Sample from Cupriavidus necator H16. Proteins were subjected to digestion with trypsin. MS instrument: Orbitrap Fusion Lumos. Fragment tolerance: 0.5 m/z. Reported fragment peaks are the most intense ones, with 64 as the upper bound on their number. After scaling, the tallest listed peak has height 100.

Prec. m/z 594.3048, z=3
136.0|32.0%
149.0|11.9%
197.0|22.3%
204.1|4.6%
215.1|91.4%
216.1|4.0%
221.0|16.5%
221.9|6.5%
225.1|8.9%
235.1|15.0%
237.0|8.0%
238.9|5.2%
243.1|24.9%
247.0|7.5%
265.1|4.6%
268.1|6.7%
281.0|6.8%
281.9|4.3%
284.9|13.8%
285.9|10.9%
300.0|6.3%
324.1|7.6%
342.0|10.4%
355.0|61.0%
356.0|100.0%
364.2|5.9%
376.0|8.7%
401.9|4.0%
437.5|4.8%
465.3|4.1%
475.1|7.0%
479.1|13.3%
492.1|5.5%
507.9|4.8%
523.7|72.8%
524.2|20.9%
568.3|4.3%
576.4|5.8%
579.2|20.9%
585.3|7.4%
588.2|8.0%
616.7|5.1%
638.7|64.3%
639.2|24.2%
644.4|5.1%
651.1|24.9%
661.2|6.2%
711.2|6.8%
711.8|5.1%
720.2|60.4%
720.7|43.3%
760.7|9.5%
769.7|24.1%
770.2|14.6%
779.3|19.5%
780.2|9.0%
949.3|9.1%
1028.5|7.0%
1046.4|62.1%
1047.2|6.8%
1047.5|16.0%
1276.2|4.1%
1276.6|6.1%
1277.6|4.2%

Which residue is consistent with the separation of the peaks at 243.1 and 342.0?
The spacing of 98.9 matches valine (V), whose residue mass is 99.1.

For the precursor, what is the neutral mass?
Applying (m/z − 1.00728) × 3 yields 1779.893 Da.

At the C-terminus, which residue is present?
Lysine, symbol K.

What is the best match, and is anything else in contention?
EIVYTEPAVKGDTSSGK (0.99)

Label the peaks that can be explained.
a2 215.1, y11²⁺ 523.7, y13²⁺ 638.7, y11 1046.4, y14²⁺ 720.2, imm(Y) 136.0, y7 651.1, b2 243.1, y15²⁺ 769.7, y12-H2O²⁺ 579.2, y8 779.3, y5 479.1, b3 342.0, y15-H2O²⁺ 760.7, y10 949.3, y8 iso1 780.2, b2-H2O 225.1, b3-H2O 324.1, b11-H2O²⁺ 585.3, y11-H2O 1028.5, y14-H2O²⁺ 711.2, y13 1276.6, y2 204.1, y13 iso1 1277.6

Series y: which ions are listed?
y2, y5, y7, y8, y10, y11, y13, y14 and y15.

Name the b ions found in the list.
b2 and b3.